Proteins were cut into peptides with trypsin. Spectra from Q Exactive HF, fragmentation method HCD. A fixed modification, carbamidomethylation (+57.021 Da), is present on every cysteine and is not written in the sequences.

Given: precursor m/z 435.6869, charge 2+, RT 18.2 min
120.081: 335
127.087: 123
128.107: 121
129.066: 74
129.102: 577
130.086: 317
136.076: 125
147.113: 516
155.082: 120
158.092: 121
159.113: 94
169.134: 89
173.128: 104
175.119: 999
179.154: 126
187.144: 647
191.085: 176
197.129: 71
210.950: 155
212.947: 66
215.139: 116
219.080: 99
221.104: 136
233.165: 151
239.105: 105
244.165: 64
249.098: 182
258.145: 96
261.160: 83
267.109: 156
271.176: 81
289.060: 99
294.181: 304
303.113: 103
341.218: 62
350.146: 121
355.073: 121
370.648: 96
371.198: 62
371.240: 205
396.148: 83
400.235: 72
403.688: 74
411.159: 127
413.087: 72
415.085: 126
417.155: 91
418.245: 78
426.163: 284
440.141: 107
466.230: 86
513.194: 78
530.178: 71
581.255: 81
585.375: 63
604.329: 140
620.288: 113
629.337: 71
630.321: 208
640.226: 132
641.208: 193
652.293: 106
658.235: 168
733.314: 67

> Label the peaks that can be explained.
147.113 is y1 +K | 294.181 is y2 +F | 466.230 is y4 +GD | 581.255 is y5 +D | 652.293 is y6 +A | 219.080 is b2 +M(ox)A | 129.102 is y1-H2O | 130.086 is y1-NH3 | 155.082 is b2-CH4SO | 513.194 is b6-CH4SO | 191.085 is a2 | 403.688 is p-CH4SO^2 | 120.081 is immonium F

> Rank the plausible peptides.
M(ox)AADGDFK, very high

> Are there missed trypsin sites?
No missed cleavages.

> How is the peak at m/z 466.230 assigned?
Ion: y4. m/z: 466.230. Corresponds to the last 4 residues (GDFK), charge 1+.

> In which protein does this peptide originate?
Galectin-1 (LGALS1, P09382), residues 121 to 128.